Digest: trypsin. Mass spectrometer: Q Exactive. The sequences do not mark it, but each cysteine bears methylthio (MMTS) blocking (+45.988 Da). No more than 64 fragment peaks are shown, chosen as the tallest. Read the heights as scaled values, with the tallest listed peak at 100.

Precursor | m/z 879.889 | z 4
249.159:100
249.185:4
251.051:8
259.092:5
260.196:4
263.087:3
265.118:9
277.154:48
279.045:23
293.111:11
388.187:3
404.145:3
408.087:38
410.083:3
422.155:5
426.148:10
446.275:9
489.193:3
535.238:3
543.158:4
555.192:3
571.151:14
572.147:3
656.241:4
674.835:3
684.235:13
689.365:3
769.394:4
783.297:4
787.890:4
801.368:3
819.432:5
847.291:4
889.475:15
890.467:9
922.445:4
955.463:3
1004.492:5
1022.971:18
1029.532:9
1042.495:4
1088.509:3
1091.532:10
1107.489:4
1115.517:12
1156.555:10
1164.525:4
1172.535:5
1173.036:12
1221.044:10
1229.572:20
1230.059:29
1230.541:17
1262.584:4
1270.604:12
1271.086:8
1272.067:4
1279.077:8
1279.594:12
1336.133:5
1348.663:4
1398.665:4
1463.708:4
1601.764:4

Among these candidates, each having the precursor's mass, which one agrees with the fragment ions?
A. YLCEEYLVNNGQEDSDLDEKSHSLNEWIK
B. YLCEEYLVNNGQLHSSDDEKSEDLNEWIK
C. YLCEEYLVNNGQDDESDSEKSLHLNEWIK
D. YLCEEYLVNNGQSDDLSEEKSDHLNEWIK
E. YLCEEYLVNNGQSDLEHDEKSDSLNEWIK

E
For the b and y ions, the match counts are 14 for A, 13 for B, 13 for C, 13 for D and 19 for E.

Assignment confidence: 90%
Marked peaks:
249.159 a2
251.051 int. CE-CO
259.092 int. EE
260.196 y2
263.087 int. LC
265.118 int. EY-CO
277.154 b2
279.045 int. CE
293.111 int. EY
404.145 int. EEY-H2O
408.087 int. CEE
422.155 int. EEY
426.148 b3
446.275 y3
535.238 int. EEYL
555.192 b4
571.151 int. CEEY
656.241 a5
674.835 y11++
684.235 b5
689.365 y5
847.291 b6
889.475 y7
1004.492 y8
1022.971 y17++
1091.532 y9
1115.517 y19++
1172.535 y20++
1173.036 y20++ isotope
1221.044 y21-NH3++
1229.572 y21++
1270.604 y22-NH3++
1279.077 y22++
1348.663 y11
1463.708 y12